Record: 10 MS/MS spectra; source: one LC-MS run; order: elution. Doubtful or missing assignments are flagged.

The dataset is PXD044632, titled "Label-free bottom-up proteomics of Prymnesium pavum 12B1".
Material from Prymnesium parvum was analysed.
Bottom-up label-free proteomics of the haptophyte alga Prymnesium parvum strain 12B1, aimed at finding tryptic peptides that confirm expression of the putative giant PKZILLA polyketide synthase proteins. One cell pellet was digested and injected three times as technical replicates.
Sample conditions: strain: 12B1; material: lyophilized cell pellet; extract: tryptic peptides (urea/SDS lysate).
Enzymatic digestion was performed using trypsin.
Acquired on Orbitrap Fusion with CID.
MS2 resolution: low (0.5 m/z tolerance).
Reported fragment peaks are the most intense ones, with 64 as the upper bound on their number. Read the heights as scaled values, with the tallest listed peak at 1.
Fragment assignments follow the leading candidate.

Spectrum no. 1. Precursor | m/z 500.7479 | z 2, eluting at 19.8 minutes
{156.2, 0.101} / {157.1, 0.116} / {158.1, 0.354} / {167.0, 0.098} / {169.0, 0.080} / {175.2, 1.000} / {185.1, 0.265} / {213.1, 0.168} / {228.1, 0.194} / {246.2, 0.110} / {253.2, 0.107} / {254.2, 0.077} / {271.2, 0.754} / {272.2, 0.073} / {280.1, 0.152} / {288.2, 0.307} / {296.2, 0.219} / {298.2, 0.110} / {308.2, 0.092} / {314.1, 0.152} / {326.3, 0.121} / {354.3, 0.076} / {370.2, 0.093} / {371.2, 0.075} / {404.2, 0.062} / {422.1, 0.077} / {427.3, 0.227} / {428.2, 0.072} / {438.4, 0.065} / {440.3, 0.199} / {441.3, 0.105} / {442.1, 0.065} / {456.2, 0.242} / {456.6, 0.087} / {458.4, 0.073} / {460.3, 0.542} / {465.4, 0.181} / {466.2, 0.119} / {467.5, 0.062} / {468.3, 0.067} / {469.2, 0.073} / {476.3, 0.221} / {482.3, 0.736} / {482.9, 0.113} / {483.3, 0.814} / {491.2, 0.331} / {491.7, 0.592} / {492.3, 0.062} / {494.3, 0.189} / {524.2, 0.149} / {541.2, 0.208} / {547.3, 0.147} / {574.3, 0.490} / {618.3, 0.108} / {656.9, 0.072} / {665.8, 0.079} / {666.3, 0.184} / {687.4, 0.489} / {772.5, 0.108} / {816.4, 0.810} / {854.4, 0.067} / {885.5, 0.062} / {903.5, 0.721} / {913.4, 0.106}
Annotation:
460.3 y4
574.3 y5 +N
687.4 y6 +L
816.4 y7 +E
903.5 y8 +S
185.1 b2 +PS
314.1 b3 +E
427.3 b4 +L
541.2 b5 +N
854.4 b8 +PSE
885.5 y8-H2O
167.0 b2-H2O
296.2 b3-H2O
524.2 b5-NH3
157.1 a2
491.7 prec-H2O²⁺
428.2 b4 isotope
Best match: PSELNPSEK
Assignment confidence: almost certain
Taxon: Prymnesium parvum

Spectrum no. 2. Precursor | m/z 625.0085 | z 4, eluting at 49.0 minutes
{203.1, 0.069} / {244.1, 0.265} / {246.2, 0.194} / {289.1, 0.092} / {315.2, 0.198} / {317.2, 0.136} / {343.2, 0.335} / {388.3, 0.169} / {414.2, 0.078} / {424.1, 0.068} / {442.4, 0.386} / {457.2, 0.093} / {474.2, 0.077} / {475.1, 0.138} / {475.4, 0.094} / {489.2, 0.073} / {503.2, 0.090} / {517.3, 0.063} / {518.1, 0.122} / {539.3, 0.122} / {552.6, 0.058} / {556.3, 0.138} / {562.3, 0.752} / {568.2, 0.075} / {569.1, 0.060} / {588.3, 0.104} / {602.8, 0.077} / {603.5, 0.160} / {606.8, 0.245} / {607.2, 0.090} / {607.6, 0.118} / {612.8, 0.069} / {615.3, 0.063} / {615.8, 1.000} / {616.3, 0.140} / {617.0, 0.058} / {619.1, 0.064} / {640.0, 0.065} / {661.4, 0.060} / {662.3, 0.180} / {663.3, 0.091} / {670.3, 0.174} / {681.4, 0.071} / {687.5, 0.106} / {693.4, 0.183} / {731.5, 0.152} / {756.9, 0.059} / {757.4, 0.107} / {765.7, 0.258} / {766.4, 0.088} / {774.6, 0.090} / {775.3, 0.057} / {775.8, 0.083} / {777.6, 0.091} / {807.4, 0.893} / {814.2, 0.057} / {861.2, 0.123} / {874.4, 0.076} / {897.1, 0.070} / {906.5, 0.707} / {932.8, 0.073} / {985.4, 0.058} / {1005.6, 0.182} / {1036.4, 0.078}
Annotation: no assignments
Best match: no reliable match

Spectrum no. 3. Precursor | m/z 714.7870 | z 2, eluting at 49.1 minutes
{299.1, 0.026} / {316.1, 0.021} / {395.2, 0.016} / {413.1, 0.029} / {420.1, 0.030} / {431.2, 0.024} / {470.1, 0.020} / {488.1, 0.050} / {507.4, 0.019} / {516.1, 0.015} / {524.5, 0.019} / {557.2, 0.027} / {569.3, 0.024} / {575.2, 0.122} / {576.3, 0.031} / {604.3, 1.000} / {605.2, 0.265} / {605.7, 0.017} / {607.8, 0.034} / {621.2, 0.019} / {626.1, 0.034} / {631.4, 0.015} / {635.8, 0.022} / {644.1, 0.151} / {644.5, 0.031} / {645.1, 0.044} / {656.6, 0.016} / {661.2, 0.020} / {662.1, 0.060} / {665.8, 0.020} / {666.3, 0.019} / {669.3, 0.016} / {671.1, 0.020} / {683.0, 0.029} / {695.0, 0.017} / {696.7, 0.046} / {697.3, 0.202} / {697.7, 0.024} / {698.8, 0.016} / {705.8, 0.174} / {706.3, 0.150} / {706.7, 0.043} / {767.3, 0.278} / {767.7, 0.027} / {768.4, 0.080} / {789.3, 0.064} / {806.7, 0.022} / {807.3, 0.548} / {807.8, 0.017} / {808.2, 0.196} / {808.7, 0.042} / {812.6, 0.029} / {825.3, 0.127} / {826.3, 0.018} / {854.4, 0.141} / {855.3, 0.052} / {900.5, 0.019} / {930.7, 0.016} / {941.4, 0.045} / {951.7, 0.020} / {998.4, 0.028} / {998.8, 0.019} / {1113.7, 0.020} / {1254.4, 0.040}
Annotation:
420.1 y4
604.3 y6 +PS
767.3 y7 +Y
854.4 y8 +S
941.4 y9 +S
998.4 y10 +G
607.8 y12²⁺ +TD
316.1 b3 +[Formyl]-GET
431.2 b4 +D
488.1 b5 +G
575.2 b6 +S
662.1 b7 +S
825.3 b8 +Y
1254.4 b13
299.1 b3-NH3
413.1 b4-H2O
644.1 b7-H2O
807.3 b8-H2O
705.8 prec-H2O²⁺
576.3 b6 isotope
605.2 y6 isotope
826.3 b8 isotope
855.3 y8 isotope
Best match: [Formyl]-GETDGSSYPSGGMR
Assignment confidence: highly likely
Taxon: Prymnesium parvum

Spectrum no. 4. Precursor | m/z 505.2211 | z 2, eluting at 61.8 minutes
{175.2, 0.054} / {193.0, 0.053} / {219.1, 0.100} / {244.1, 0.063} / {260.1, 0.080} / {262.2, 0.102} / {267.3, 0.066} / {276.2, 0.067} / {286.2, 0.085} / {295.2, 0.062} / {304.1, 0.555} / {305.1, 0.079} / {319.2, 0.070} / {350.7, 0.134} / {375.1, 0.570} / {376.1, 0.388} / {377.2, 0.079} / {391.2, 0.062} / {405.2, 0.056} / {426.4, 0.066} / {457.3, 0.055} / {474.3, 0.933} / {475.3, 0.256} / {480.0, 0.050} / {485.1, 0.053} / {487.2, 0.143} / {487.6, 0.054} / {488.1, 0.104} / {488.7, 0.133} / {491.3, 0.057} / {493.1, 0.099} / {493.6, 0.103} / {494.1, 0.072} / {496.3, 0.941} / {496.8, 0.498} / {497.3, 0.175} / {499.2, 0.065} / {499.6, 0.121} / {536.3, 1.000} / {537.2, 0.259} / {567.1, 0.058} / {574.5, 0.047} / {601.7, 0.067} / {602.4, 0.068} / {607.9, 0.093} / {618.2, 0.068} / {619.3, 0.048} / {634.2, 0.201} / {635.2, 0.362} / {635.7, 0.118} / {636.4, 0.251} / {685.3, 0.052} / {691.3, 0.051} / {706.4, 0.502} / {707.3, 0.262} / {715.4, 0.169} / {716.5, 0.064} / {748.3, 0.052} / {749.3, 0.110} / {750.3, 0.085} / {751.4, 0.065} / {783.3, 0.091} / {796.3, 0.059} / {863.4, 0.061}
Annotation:
262.2 y2 +DK
319.2 y3 +G
376.1 y4 +G
536.3 y5 +C[Carbamidomethyl]
635.2 y6 +V
706.4 y7 +A
304.1 b2 +[Formyl]-FQ
375.1 b3 +A
474.3 b4 +V
634.2 b5 +C[Carbamidomethyl]
691.3 b6 +G
748.3 b7 +G
863.4 b8 +D
244.1 y2-H2O
618.2 y6-NH3
286.2 b2-H2O
457.3 b4-NH3
276.2 a2
496.3 prec-H2O²⁺
377.2 y4 isotope
475.3 b4 isotope
537.2 y5 isotope
707.3 y7 isotope
Best match: [Formyl]-FQAVC[Carbamidomethyl]GGDK
Assignment confidence: highly likely

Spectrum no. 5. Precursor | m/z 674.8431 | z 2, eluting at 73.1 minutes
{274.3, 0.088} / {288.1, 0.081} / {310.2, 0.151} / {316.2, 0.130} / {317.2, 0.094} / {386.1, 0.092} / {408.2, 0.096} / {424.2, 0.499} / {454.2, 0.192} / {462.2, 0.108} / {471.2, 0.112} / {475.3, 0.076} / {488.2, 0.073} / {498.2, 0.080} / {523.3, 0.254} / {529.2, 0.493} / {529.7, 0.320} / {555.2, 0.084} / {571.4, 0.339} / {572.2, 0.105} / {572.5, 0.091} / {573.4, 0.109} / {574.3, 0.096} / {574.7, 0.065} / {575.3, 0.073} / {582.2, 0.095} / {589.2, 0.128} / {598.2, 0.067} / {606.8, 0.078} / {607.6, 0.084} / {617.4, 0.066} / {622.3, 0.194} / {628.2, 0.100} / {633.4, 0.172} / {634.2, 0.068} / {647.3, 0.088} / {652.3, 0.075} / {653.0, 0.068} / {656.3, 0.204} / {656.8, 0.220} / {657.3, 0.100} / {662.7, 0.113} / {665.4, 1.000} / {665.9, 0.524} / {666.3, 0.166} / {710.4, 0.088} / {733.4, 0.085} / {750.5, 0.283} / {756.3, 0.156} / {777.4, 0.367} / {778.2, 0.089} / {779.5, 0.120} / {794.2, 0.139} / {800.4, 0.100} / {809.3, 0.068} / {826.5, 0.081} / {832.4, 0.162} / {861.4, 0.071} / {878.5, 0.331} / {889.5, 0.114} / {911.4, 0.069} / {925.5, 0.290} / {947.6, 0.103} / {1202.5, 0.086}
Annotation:
310.2 y2 +YK
424.2 y3 +N
523.3 y4 +V
622.3 y5 +V
750.5 y6 +Q
878.5 y7 +Q
617.4 y11²⁺
471.2 b5
826.5 b8 +QQV
925.5 b9 +V
1202.5 b11 +NY
733.4 y6-NH3
861.4 y7-NH3
454.2 b5-NH3
710.4 b7-NH3
809.3 b8-NH3
665.4 prec-H2O²⁺
Best match: N[Deamidated]GANLQQVVNYK
Assignment confidence: more likely than not
Runners-up: NGAN[Deamidated]LQQVVNYK [less likely]
The doubt is over which residue is modified.
Taxon: Prymnesium parvum

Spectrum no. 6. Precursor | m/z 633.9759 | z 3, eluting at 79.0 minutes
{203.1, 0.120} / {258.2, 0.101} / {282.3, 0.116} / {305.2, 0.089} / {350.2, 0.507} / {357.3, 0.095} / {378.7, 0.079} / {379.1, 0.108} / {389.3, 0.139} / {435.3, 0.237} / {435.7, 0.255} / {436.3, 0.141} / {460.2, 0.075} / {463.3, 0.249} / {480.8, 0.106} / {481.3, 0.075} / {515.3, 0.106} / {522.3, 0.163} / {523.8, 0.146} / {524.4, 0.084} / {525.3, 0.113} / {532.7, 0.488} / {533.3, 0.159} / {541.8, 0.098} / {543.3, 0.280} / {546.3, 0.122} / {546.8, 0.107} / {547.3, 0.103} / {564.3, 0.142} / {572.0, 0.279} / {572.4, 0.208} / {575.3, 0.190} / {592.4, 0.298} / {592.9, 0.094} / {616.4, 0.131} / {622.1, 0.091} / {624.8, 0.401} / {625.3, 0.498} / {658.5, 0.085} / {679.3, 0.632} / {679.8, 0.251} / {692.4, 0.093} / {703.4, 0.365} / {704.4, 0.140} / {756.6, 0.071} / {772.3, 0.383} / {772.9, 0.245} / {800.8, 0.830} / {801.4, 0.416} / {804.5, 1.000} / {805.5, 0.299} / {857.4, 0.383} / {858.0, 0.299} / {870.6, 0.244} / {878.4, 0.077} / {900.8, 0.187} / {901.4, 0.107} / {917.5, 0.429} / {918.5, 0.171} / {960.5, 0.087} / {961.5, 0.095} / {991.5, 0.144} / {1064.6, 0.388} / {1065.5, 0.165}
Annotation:
522.3 y4
870.6 y7 +PNH
435.7 y7²⁺
592.4 y10²⁺ +PSE
679.3 y12²⁺ +SS
772.3 y13²⁺ +W
800.8 y14²⁺ +G
857.4 y15²⁺ +L
357.3 b4
543.3 b5 +W
564.3 b11²⁺
258.2 y2-H2O
756.6 y6-NH3
282.3 b3-H2O
525.3 b5-H2O
901.4 b9 or y16²⁺
Best match: VSLGWSSPSEPNHVFQ[Deamidated]K
Assignment confidence: about even
Runners-up: VSLGWSSPSEPN[Deamidated]HVFQK [about even]
The doubt is over which residue is modified.

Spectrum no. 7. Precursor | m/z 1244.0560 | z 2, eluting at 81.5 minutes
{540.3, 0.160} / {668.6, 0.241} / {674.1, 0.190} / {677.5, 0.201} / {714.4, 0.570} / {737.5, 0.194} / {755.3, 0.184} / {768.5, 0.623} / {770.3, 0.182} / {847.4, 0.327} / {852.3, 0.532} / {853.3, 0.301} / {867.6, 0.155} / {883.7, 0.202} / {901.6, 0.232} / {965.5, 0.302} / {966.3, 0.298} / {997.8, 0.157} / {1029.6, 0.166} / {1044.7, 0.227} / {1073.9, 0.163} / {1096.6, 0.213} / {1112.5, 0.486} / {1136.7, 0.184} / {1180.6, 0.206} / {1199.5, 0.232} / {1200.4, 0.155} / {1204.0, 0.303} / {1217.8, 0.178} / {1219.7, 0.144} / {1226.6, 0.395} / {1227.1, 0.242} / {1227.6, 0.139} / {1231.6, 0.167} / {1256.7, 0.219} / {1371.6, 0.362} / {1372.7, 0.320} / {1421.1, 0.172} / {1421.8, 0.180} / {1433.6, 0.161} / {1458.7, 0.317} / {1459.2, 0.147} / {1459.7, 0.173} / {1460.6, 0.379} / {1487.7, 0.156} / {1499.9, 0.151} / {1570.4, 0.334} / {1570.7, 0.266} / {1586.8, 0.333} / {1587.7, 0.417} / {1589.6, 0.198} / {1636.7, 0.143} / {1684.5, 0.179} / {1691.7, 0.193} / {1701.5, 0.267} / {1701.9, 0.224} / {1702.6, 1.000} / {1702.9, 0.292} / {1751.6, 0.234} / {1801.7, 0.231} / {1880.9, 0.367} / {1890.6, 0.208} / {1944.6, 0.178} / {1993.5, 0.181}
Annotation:
737.5 y6
852.3 y7 +D
965.5 y8 +L
1112.5 y9 +F
1199.5 y10 +S
1256.7 y11 +G
1371.6 y12 +D
1458.7 y13 +S
1586.8 y14 +Q
1701.5 y15 +D
1073.9 y20²⁺
901.6 b10
1029.6 b11 +Q
1231.6 b13 +SD
677.5 y12-H2O²⁺
768.5 b9-H2O
883.7 b10-H2O
853.3 y7 isotope
1200.4 y10 isotope
1372.7 y12 isotope
Best match: AGIVTSGTVDQSDGSFLDEDQM[Oxidation]AK
Assignment confidence: highly likely
Taxon: Prymnesium parvum

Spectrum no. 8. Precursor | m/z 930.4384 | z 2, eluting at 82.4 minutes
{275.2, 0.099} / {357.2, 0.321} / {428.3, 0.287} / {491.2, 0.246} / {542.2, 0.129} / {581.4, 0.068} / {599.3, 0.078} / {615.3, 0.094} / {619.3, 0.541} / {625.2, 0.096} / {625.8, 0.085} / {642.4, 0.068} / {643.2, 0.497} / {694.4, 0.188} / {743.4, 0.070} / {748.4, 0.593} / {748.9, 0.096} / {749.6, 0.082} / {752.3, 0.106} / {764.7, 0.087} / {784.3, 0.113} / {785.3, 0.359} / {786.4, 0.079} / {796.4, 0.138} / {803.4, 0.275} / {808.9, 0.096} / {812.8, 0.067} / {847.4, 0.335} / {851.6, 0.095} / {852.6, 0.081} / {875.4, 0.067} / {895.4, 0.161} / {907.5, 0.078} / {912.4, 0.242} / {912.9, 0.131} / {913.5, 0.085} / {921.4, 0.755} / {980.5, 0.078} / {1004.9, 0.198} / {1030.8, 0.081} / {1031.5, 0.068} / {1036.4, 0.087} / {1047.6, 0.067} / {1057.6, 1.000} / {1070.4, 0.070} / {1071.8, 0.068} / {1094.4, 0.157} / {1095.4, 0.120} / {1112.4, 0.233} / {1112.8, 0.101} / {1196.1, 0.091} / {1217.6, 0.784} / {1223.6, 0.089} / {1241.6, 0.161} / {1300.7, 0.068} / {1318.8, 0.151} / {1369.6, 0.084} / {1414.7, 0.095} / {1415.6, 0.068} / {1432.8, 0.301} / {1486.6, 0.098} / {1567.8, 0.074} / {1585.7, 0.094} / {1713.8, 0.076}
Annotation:
275.2 y3 +GAK
491.2 y5 +SE
619.3 y7 +GA
748.4 y8 +E
847.4 y9 +V
1057.6 y11 +PI
1217.6 y12 +C[Carbamidomethyl]
1318.8 y13 +T
1432.8 y14 +N
808.9 y16²⁺ +LA
357.2 b4
428.3 b5 +A
542.2 b6 +N
643.2 b7 +T
803.4 b8 +C[Carbamidomethyl]
1241.6 b12
1369.6 b14 +GA
1585.7 b16 +SE
1713.8 b18 +GA
1300.7 y13-H2O
1414.7 y14-H2O
1486.6 y15-NH3
743.4 y15-H2O²⁺
625.2 b7-H2O
785.3 b8-H2O
1223.6 b12-H2O
1567.8 b16-H2O
615.3 a7
921.4 prec-H2O²⁺
Best match: [Formyl]-GTGLANTC[Carbamidomethyl]PIVEGASEGAK
Assignment confidence: highly likely
Taxon: Prymnesium parvum

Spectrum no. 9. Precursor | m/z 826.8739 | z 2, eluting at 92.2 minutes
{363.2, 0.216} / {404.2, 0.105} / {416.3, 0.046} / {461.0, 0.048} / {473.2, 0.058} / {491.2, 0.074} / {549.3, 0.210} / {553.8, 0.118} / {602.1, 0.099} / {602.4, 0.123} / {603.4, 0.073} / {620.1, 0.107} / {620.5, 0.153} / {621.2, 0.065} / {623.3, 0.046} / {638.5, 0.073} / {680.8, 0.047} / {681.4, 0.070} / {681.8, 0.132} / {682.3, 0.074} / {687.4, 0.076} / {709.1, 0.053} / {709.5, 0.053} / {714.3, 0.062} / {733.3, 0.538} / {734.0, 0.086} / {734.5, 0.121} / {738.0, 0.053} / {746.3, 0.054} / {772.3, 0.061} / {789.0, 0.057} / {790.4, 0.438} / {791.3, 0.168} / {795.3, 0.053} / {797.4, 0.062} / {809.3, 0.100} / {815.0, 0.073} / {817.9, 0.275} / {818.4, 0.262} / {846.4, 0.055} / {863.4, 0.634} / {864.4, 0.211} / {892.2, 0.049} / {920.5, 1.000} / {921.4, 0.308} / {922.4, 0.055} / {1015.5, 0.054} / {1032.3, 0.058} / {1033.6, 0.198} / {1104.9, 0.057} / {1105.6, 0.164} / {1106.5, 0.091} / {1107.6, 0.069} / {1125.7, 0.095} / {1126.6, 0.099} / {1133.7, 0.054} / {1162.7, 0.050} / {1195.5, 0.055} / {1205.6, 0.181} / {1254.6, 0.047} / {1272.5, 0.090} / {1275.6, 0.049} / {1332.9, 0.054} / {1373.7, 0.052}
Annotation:
363.2 y3 +DTK
549.3 y5 +SV
709.5 y6 +C[Carbamidomethyl]
863.4 y8 +PG
920.5 y9 +G
1033.6 y10 +L
1162.7 y11 +E
404.2 b3 +[Formyl]-FVE
491.2 b4 +S
620.5 b5 +E
733.3 b6 +L
790.4 b7 +G
846.4 y8-NH3
1015.5 y10-H2O
473.2 b4-H2O
602.4 b5-H2O
772.3 b7-H2O
1272.5 b12-H2O
817.9 prec-H2O²⁺
791.3 b7 isotope
864.4 y8 isotope
921.4 y9 isotope
Best match: [Formyl]-FVESELGPGC[Carbamidomethyl]SVDTK
Assignment confidence: highly likely
Taxon: Prymnesium parvum

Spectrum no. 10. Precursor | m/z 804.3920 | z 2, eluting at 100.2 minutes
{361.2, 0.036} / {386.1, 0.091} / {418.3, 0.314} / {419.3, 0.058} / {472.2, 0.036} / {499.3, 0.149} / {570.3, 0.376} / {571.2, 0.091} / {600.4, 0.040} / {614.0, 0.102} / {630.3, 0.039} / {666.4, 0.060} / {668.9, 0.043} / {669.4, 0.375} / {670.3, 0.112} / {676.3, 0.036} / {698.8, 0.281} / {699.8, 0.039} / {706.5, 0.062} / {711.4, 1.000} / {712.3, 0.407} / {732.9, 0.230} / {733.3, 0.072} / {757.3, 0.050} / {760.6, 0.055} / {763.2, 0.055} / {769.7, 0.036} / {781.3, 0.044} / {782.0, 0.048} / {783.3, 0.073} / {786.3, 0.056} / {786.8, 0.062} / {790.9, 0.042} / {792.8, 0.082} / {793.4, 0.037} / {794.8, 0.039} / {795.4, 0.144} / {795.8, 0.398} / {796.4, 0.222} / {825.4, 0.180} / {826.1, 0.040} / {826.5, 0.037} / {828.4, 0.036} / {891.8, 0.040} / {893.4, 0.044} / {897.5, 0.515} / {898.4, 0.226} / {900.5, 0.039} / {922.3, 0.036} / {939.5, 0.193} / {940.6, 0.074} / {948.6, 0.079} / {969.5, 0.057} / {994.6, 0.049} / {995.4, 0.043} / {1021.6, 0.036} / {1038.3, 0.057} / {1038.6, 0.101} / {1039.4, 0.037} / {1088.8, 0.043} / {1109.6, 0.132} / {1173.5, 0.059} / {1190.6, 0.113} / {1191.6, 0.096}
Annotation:
361.2 y3 +GER
418.3 y4 +G
711.4 y7 +PPV
825.4 y8 +N
939.5 y9 +N
1038.6 y10 +V
1109.6 y11 +A
732.9 y14²⁺ +IEL
386.1 b3 +C[Pyro-carbamidomethyl]IE
499.3 b4 +L
570.3 b5 +A
669.4 b6 +V
783.3 b7 +N
897.5 b8 +N
994.6 b9 +P
1190.6 b11 +PV
1021.6 y10-NH3
1173.5 b11-NH3
795.8 prec-H2O²⁺
419.3 y4 isotope
571.2 b5 isotope
670.3 b6 isotope
712.3 y7 isotope
898.4 b8 isotope
940.6 y9 isotope
1039.4 y10 isotope
1191.6 b11 isotope
Best match: C[Pyro-carbamidomethyl]IELAVNNPPVGGER
Assignment confidence: highly likely
Taxon: Prymnesium parvum